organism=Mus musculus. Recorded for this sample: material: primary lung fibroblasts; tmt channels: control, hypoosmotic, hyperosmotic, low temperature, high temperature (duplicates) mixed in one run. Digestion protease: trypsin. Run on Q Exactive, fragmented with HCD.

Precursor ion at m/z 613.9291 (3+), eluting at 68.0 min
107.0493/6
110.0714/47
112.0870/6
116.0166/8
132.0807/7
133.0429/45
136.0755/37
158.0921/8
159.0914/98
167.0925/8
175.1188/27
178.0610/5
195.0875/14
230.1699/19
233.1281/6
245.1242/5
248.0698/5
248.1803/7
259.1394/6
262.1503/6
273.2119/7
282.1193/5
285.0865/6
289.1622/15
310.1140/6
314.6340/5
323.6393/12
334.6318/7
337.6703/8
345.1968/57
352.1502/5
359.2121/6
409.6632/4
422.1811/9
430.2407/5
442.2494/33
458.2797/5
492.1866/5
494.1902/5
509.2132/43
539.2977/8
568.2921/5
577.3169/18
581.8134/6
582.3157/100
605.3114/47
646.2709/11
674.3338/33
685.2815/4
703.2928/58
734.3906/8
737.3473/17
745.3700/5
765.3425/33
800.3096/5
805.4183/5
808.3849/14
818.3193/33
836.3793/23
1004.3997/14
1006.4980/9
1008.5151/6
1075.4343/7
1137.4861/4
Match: (tmt)-DPYC(cam)AWDGHSC(cam)SR
Posterior probability: 99%
Calculated monoisotopic mass: 1838.7667 Da; Precursor error: -0.7 ppm; Matched intensity: 74%; Protein match: Semaphorin-3C (Sema3c, Q62181); Residues: 529-541; Organism: Mus musculus; Neutral mass: 1838.765 Da
Fragment annotation:
107.0493/6 [n/a]
110.0714/47 [immonium H]
112.0870/6 [immonium R-NH3]
116.0166/8 [n/a]
132.0807/7 [n/a]
133.0429/45 [immonium C(cam)]
136.0755/37 [immonium Y]
158.0921/8 [y1-NH3]
159.0914/98 [immonium W]
167.0925/8 [internal GH-CO]
175.1188/27 [y1]
178.0610/5 [n/a]
195.0875/14 [internal GH]
230.1699/19 [intact tag]
233.1281/6 [n/a]
245.1242/5 [y2-NH3]
248.0698/5 [internal SC(cam)]
248.1803/7 [n/a]
259.1394/6 [n/a]
262.1503/6 [y2]
273.2119/7 [n/a]
282.1193/5 [internal GHS]
285.0865/6 [n/a]
289.1622/15 [n/a]
310.1140/6 [internal DGH]
314.6340/5 [y5-H2O 2+]
323.6393/12 [y5 2+]
334.6318/7 [n/a]
337.6703/8 [n/a]
345.1968/57 [b1]
352.1502/5 [y6 2+]
359.2121/6 [n/a]
409.6632/4 [y7 2+]
422.1811/9 [y3]
430.2407/5 [n/a]
442.2494/33 [b2]
458.2797/5 [n/a]
492.1866/5 [y4-NH3]
494.1902/5 [y8-NH3 2+]
509.2132/43 [y4]
539.2977/8 [n/a]
568.2921/5 [n/a]
577.3169/18 [a3]
581.8134/6 [n/a]
582.3157/100 [n/a]
605.3114/47 [b3]
646.2709/11 [y5]
674.3338/33 [n/a]
685.2815/4 [y6-H2O]
703.2928/58 [y6]
734.3906/8 [n/a]
737.3473/17 [a4]
745.3700/5 [n/a]
765.3425/33 [b4]
800.3096/5 [y7-H2O]
805.4183/5 [n/a]
808.3849/14 [a5]
818.3193/33 [y7]
836.3793/23 [b5]
1004.3997/14 [y8]
1006.4980/9 [n/a]
1008.5151/6 [n/a]
1075.4343/7 [y9]
1137.4861/4 [b7]